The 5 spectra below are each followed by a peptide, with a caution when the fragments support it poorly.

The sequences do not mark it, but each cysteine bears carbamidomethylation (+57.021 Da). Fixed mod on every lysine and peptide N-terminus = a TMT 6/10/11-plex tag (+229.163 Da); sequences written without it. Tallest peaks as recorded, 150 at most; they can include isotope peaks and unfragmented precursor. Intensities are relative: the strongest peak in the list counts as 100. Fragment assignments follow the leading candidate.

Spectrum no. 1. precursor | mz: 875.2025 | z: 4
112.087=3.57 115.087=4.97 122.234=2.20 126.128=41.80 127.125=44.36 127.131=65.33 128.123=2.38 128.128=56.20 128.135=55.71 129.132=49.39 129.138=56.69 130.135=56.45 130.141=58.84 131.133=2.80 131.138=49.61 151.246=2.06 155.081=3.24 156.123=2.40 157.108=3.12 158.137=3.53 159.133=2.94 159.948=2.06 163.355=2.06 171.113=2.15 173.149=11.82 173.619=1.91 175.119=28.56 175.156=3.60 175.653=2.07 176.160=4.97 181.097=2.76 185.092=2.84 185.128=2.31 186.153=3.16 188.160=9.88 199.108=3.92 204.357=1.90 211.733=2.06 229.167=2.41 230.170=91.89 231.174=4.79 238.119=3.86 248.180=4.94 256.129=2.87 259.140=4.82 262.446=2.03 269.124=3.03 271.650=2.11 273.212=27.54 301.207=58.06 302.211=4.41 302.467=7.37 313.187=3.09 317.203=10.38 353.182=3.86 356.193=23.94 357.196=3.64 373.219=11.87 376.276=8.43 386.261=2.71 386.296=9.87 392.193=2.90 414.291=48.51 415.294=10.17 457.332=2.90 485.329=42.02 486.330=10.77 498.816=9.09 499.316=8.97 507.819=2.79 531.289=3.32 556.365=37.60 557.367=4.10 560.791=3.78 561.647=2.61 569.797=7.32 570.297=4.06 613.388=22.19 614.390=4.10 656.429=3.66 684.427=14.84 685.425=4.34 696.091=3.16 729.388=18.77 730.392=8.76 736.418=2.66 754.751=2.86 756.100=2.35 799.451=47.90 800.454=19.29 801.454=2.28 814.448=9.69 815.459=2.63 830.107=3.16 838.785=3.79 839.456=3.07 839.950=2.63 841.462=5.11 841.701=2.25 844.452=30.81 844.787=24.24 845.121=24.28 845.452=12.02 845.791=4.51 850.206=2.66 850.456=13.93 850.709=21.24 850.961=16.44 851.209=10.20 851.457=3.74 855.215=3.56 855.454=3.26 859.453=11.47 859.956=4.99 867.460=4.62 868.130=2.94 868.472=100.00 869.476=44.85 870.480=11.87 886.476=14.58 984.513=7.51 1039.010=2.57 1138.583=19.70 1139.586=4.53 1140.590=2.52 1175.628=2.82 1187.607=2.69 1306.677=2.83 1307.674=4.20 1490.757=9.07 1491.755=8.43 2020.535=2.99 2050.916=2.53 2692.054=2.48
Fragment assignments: no ion series assigned
Interpretation: no peptide assigned
Neutral mass: 3496.781 Da

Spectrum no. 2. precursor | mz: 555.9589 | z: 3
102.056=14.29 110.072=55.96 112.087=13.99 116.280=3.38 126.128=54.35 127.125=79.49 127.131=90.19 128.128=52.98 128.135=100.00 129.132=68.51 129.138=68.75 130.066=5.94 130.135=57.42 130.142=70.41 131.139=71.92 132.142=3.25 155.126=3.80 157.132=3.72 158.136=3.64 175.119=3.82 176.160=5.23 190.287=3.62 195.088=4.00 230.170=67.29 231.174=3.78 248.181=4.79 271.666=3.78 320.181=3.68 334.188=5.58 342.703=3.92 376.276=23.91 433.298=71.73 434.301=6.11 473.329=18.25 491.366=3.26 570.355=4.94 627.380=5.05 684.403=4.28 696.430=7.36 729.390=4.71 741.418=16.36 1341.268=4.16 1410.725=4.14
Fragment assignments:
  128.135 reporter ion
  127.131 reporter ion
  127.125 reporter ion
  131.139 reporter ion
  433.298 y2
  130.142 reporter ion
  129.138 reporter ion
  129.132 reporter ion
  230.170 tag ion
  130.135 reporter ion
  110.072 imm(H)
  126.128 reporter ion
  128.128 reporter ion
  376.276 y1
  741.418 y6
  112.087 imm(R-17)
  434.301 y2 iso1
  334.188 y5-17(2+)
  627.380 y4
  570.355 y3
  684.403 y5
  195.088 internal-GH
  342.703 y5(2+)
  231.174 tag ion iso1
  271.666 b3-98(2+)
  132.142 reporter ion iso1
Interpretation: S(+79.97)RSWVGGGHGK (confidence 60%); else SRS(+79.97)WVGGGHGK (confidence 35%)
Too few site-determining ions to place the modification firmly.
Neutral mass: 1664.855 Da

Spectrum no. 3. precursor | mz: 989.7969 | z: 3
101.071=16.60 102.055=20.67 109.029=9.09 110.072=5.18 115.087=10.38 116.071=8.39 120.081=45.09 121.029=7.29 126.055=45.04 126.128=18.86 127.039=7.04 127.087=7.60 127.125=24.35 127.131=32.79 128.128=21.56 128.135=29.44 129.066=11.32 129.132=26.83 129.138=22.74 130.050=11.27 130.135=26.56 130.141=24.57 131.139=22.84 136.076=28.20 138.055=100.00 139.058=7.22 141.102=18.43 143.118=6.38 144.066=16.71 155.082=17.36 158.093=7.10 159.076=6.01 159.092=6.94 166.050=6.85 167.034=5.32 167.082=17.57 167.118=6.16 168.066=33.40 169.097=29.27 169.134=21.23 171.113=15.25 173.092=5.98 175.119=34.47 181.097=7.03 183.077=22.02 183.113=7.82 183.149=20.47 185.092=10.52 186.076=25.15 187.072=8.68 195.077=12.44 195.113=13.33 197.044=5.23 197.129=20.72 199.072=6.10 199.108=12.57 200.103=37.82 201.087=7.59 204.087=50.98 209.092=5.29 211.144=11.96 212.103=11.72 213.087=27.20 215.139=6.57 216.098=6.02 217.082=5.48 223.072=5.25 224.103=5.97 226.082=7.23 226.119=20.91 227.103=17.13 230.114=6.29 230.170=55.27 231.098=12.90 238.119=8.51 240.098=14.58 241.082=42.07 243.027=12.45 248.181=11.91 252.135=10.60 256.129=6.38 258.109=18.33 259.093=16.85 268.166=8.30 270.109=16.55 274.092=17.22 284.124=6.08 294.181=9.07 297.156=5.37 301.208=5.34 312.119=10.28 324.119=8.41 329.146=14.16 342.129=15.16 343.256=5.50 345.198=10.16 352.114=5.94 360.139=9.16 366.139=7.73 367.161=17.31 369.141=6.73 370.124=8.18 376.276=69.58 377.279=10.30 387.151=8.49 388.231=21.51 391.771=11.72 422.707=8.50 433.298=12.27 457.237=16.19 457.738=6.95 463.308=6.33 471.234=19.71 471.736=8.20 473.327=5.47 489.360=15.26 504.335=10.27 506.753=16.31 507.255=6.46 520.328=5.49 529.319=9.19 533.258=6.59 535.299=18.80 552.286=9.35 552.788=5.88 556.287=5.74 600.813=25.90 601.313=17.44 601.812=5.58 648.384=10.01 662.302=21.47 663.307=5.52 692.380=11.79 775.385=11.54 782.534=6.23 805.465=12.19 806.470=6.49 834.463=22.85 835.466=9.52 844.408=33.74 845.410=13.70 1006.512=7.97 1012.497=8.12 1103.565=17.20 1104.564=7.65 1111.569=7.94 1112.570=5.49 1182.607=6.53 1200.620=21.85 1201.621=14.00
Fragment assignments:
  230.170 tag ion
  120.081 imm(F)
  175.119 y1
  844.408 y15(2+)
  127.131 reporter ion
  128.135 reporter ion
  129.132 reporter ion
  130.135 reporter ion
  600.813 y11(2+)
  130.141 reporter ion
  127.125 reporter ion
  834.463 y7
  131.139 reporter ion
  129.138 reporter ion
  1200.620 y11
  128.128 reporter ion
  388.231 y4
  662.302 b4
  102.055 imm(E)
  126.128 reporter ion
  535.299 y5
  601.313 y11(2+) iso1
  367.161 internal-PPGD
  1103.565 y10
  101.071 imm(Q)
  270.109 internal-PGD
  342.129 internal-EET-18
  329.146 internal-AQE
  1201.621 y11 iso1
  775.385 b5
  252.135 internal-PPG
  345.198 b1
  648.384 y6
  835.466 y7 iso1
  552.286 y10(2+)
  360.139 internal-EET
  387.151 internal-QEE
  268.166 internal-PAV
  1012.497 b8-98
  1006.512 y9
  1111.569 b9-98
  1104.564 y10 iso1
  158.093 y1-17
  159.092 imm(W)
  369.141 internal-QEE-18
  533.258 b3
  1182.607 b10-98
  552.788 y10(2+) iso1
  601.812 y11(2+) iso2
  663.307 b4 iso1
  1112.570 b9-98 iso1
Interpretation: DMGELS(+79.97)PAVAQEETPPGDWLFGGVR (confidence 99%)
Modifications: phosphorylation on S6
Monoisotopic mass: 2966.3724 Da
Intensity explained: 39%
Bond coverage: 13 of 24
Neutral mass: 2966.369 Da

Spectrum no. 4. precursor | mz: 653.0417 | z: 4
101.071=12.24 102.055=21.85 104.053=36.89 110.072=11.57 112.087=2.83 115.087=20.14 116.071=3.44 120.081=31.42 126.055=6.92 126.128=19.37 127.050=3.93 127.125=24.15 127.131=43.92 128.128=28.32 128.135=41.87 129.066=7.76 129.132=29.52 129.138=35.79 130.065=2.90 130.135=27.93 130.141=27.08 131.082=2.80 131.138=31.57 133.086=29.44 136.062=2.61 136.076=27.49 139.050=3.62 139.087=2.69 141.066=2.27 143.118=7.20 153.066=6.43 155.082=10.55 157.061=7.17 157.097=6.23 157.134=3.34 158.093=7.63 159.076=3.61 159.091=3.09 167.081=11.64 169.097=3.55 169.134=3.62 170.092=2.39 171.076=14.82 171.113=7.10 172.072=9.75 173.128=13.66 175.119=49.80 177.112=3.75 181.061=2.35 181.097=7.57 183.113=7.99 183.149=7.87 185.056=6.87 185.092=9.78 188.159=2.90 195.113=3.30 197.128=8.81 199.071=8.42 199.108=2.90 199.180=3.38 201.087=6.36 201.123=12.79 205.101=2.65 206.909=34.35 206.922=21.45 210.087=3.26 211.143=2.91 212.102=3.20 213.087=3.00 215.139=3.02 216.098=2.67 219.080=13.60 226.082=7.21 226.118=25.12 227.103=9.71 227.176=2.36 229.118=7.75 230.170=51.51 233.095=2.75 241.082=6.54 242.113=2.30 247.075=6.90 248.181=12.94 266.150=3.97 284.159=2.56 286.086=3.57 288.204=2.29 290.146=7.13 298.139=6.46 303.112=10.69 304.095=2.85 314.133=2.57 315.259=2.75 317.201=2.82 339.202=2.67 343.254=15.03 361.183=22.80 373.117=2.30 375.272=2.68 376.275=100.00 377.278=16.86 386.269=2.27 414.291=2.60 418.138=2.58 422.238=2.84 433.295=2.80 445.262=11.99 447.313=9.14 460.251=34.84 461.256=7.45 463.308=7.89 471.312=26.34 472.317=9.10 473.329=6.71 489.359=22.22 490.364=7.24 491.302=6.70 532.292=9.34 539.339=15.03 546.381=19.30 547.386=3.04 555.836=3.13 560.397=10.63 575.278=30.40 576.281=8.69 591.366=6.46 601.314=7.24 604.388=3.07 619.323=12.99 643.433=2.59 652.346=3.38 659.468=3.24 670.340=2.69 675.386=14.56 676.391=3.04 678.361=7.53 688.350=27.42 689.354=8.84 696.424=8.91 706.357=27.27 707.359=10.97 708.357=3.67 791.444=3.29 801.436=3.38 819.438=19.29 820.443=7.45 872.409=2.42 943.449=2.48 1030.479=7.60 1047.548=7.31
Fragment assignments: no ion series assigned
Interpretation: none found
Neutral mass: 2608.138 Da

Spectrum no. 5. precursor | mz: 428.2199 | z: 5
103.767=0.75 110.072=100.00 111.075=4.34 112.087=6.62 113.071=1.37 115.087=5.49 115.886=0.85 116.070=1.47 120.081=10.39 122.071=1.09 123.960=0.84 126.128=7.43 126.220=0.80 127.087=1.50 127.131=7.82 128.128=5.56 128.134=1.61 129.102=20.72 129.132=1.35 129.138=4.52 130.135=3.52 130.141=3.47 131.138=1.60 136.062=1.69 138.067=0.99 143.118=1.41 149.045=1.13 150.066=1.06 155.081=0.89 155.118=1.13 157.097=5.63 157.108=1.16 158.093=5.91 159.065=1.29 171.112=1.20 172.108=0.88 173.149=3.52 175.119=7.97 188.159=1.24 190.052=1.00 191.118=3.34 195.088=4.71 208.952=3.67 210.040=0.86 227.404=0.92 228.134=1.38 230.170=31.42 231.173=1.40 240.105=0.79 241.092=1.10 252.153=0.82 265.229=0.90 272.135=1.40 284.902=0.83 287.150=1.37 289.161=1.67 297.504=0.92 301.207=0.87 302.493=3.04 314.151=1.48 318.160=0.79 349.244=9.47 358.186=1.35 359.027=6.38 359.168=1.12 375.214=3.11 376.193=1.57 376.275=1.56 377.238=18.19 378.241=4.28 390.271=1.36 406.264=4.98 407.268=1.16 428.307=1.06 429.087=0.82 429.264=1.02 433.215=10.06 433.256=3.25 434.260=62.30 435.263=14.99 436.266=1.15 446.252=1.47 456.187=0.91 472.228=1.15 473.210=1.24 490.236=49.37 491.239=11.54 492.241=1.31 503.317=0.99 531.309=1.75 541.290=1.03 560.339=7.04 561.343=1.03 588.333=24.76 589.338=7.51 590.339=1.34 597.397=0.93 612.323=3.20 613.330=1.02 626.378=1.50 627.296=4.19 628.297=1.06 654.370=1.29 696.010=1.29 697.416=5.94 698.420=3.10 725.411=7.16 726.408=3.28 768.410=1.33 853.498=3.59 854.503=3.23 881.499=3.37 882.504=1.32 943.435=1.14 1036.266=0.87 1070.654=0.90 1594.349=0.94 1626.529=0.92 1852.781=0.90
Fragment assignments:
  110.072 imm(H)
  434.260 b2
  490.236 y6
  230.170 tag ion
  588.333 b4
  129.102 internal-GV-28
  377.238 b1
  435.263 b2 iso1
  491.239 y6 iso1
  120.081 imm(F)
  433.215 y5
  349.244 a1
  175.119 y1
  127.131 reporter ion
  589.338 b4 iso1
  126.128 reporter ion
  560.339 a4
  112.087 imm(R-17)
  158.093 y1-17
  157.097 internal-GV
  128.128 reporter ion
  406.264 a2
  195.088 internal-HG
  129.138 reporter ion
  111.075 imm(H) iso1
  378.241 b1 iso1
  627.296 y7
  130.135 reporter ion
  130.141 reporter ion
  375.214 internal-AFR
  531.309 b3
  289.161 y3
  128.134 reporter ion
  131.138 reporter ion
  376.193 y4
  127.087 internal-GP-28
  314.151 y7(2+)
  446.252 internal-AFRA
  143.118 internal-VA-28
  272.135 y3-17
  231.173 tag ion iso1
  228.134 internal-GVA
  358.186 y4-18
  129.132 reporter ion
  590.339 b4 iso2
  492.241 y6 iso2
  473.210 y6-17
  171.112 internal-VA
  407.268 a2 iso1
  157.108 y1-18
  436.266 b2 iso2
  472.228 y6-18
  628.297 y7 iso1
  561.343 a4 iso1
  503.317 a3
  155.081 internal-GP
Interpretation: FGPGVAFRAPS(+79.97)IHGGSGGR picked at isotope +1 (confidence 99%)
Modifications: phosphorylation on S11
Monoisotopic mass: 2135.0629 Da
Intensity explained: 82%
Bond coverage: 10 of 18
Neutral mass: 2136.063 Da (M+1 peak)

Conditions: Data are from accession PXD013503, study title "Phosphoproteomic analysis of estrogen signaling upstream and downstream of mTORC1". Organism: Homo sapiens. Tandem mass spectra were obtained on Q Exactive.